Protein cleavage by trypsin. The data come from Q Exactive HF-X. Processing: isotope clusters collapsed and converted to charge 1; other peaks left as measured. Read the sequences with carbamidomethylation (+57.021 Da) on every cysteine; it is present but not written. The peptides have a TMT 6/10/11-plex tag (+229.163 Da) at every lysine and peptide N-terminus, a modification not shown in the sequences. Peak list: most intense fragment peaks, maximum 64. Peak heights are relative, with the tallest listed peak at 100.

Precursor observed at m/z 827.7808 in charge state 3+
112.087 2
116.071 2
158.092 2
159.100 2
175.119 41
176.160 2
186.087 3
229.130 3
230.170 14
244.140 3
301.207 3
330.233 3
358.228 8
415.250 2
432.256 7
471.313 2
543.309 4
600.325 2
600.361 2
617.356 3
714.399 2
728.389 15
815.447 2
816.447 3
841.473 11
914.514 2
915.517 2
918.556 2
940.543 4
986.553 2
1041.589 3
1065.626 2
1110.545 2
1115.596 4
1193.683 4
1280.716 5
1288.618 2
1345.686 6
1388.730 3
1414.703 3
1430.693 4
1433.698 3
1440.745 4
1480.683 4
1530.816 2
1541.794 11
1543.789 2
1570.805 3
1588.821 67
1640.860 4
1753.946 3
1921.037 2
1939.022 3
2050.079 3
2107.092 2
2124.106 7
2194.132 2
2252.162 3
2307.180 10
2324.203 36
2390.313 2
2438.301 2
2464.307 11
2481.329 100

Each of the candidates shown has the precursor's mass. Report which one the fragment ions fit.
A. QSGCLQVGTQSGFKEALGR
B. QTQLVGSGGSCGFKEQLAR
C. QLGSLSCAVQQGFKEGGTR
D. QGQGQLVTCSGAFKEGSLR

The answer is D. Matched b and y ions: 5 for A, 4 for B, 5 for C and 24 for D.

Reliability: confident
Fragment matches: 2481.329: prec; 175.119: y1; 728.389: b5; 230.170: cleaved tag; 841.473: b6; 1541.794: y12; 358.228: b1; 432.256: y4; 2124.106: y18; 1280.716: y10; 940.543: b7; 1440.745: y11; 543.309: b3; 1640.860: y13; 1193.683: y9; 330.233: a1; 1939.022: y16; 2050.079: b15; 1041.589: b8; 1753.946: y14; 158.092: y1-NH3; 415.250: b2; 1065.626: y7; 2194.132: b17; 600.325: b4; 2107.092: b16; 112.087: immonium R-NH3; 1921.037: b14; 918.556: y6